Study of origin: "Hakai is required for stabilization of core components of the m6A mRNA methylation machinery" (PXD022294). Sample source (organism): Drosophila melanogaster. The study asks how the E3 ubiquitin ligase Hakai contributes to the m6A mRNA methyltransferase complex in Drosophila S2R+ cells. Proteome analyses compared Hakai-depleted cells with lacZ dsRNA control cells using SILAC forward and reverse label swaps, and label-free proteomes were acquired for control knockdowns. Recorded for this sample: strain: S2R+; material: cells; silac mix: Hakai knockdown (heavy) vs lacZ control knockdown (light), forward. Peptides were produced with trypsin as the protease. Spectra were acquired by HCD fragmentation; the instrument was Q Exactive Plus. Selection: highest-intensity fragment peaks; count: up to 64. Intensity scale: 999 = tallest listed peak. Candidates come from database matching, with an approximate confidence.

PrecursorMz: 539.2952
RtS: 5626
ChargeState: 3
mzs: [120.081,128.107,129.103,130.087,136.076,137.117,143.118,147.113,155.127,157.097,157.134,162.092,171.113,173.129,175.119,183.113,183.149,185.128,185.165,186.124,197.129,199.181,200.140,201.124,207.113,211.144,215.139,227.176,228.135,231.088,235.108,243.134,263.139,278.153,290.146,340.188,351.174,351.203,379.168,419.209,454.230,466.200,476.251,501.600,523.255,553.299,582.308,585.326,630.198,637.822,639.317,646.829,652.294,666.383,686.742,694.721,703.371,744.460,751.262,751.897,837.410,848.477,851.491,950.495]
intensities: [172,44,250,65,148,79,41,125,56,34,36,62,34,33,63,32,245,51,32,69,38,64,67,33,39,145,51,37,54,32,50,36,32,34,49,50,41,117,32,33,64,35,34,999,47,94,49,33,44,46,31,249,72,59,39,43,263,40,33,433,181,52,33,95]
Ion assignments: 147.113 (y1); 351.203 (y3); 523.255 (y5); 652.294 (y6); 837.410 (y8); 419.209 (y8++); 950.495 (y9); 582.308 (y11++); 646.829 (y12++); 703.371 (y13++); 751.897 (y14++); 501.600 (y14+++); 211.144 (b2); 666.383 (b6); 129.103 (y1-H2O); 130.087 (y1-NH3); 637.822 (y12-H2O++); 183.149 (a2); 143.118 (int(LG-CO)); 171.113 (int(LG)); 186.124 (int(GK)); 215.139 (int(IE-CO)); 243.134 (int(IE)); 340.188 (int(PIE)); 454.230 (int(PIEN)); 553.299 (int(PIENV)); 120.081 (imm F)
Putative peptide: IPIENVLGKEGDGFK
Est. probability: 0.99
Other possibilities: none found
Modifications: none
Calculated mass: 1614.8617 Da
Intensity explained: 71%
Backbone bonds with an ion: 10 of 14
Neutral mass: 1614.864 Da
Order not fixed by the main ion series: N5-V6, G8-K9, G11-D12, G13-F14